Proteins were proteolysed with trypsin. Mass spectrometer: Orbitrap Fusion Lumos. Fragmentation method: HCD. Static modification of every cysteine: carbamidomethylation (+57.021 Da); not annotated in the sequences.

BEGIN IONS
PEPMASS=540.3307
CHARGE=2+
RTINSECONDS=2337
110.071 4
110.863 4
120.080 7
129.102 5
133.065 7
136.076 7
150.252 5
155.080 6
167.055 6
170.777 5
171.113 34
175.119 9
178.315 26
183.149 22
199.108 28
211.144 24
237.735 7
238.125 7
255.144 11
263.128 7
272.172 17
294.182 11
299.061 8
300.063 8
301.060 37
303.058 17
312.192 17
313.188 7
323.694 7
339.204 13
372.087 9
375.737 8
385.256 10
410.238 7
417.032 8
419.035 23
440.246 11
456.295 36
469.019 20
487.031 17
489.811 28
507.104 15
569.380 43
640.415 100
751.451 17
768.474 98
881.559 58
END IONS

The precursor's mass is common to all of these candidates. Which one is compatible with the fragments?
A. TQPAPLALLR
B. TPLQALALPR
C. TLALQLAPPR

Option B. Matched b and y ions by option: 2 for A, 11 for B and 4 for C.

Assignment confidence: confident
Peak assignments: 171.11: a2; 175.12: y1; 183.15: internal PL-CO; 199.11: b2; 211.14: internal PL; 255.14: y2-NH3; 272.17: y2; 294.18: b3-H2O; 312.19: b3; 313.19: internal LQA; 339.20: internal PLQ; 385.26: y3; 410.24: internal PLQA; 456.30: y4; 489.81: y9 2+; 569.38: y5; 640.42: y6; 751.45: y7-NH3; 768.47: y7; 881.56: y8